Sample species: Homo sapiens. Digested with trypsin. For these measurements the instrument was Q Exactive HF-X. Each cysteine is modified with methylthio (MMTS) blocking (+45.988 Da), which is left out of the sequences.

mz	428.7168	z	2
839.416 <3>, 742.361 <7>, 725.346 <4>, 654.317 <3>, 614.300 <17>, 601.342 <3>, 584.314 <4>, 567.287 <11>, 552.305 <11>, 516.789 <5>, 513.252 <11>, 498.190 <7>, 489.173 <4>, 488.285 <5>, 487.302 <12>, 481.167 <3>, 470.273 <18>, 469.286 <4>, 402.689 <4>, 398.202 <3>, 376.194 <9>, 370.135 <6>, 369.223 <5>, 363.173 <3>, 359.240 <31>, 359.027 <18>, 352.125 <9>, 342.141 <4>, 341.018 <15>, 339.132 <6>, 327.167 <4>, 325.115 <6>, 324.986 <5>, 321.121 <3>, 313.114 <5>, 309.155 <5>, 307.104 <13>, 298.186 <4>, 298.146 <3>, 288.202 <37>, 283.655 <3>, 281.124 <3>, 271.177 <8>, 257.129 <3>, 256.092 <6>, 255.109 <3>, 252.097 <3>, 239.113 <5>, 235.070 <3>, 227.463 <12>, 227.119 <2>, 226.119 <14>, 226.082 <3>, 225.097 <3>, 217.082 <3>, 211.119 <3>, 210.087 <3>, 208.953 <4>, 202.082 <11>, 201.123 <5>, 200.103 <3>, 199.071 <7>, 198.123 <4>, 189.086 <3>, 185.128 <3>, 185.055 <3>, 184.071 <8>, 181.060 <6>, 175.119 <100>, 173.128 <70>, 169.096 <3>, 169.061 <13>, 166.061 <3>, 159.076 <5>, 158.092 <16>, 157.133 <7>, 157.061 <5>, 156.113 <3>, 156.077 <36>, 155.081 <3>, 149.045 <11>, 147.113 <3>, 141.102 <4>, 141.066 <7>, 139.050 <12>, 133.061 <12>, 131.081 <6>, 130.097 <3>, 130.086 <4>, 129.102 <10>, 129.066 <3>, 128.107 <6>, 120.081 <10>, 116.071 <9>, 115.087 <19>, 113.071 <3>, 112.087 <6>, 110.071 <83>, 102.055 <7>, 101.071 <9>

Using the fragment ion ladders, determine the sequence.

Since the precursor at m/z 428.7168 has charge 2+, its neutral mass is 855.419 Da.

y ladder from the C-terminus, baseline water + proton = 19.018:
y1 175.119: +156.101 = R
y2 288.202: +113.083 = L/I
y3 359.240: +71.038 = A
y4 487.302: +128.062 = Q
y5 601.342: +114.040 = N
MH+ exceeds the last y ion by 255.08, corresponding to an unresolved gap

With a proton (1.007) as the starting point, the b ladder from the N-terminus reads:
b? 169.061: +168.054 = an unresolved gap
b? 256.092: +87.031 = S
b? 370.135: +114.043 = N
b? 498.190: +128.055 = Q
From the last b ion up to MH+ less water: 340.23 = an unresolved gap

Reading, N- to C-terminus: <168.054>SNQALR (unresolved stretches are given as masses). L is written for L/I.

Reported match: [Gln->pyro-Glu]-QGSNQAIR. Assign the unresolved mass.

168.054 = [Gln->pyro-Glu]-QG (calculated 168.053)
Total: 855.420 Da calculated, 855.419 Da from the precursor.

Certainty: 0.99
Ion assignments:
ion	m/z
immonium Q	101.071
immonium R-NH3	112.087
a2	141.066
y1-NH3	158.092
b2	169.061
y1	175.119
b3	256.092
y2-NH3	271.177
y2	288.202
a4	342.141
b4-H2O	352.125
y3	359.240
b4	370.135
y4-H2O	469.286
y4-NH3	470.273
b5-NH3	481.167
y4	487.302
b5	498.190
y5-NH3	584.314
y5	601.342